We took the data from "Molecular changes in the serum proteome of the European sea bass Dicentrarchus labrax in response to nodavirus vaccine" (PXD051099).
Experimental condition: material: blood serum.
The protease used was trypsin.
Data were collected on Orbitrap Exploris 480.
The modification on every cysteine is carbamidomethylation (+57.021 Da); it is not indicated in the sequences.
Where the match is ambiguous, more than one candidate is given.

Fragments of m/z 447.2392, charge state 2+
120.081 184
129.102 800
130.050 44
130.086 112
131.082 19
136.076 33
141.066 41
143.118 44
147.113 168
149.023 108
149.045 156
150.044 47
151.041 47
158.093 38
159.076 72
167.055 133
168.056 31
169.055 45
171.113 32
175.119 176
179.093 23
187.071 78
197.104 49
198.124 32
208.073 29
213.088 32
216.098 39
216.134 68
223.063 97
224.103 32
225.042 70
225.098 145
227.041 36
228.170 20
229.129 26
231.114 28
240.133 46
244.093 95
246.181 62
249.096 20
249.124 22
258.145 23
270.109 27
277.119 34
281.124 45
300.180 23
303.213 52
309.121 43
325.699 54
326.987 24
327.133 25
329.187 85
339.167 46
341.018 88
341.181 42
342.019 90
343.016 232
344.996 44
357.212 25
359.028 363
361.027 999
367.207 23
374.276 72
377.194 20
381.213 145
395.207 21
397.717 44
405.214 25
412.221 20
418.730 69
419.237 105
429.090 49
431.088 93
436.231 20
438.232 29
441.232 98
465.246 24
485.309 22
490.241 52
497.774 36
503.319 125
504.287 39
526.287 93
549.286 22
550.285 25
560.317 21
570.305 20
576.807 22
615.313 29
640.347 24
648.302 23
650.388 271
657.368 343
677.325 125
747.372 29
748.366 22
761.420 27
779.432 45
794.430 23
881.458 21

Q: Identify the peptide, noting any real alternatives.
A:
1. GGEFEKVK	99%

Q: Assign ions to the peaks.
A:
| m/z | ion |
|---|---|
| 120.081 | imm. F |
| 129.102 | y1-H2O |
| 130.086 | y1-NH3 |
| 147.113 | y1 |
| 216.098 | a3 |
| 228.170 | y2-H2O |
| 244.093 | b3 |
| 246.181 | y2 |
| 325.699 | y5++ |
| 374.276 | y3 |
| 381.213 | y6-H2O++ |
| 418.730 | y7++ |
| 438.232 | prec-H2O++ |
| 485.309 | y4-H2O |
| 503.319 | y4 |
| 648.302 | b6 |
| 650.388 | y5 |
| 747.372 | b7 |
| 761.420 | y6-H2O |
| 779.432 | y6 |

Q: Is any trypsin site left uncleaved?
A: Missed cleavage count: 1; located after K6.

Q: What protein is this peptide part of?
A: MACPF domain-containing protein (A0A8C4EN75), residues 361 to 368.

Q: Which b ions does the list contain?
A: b3, b6 and b7.

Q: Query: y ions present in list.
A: y1, y2, y3, y4, y5, y6 and y7.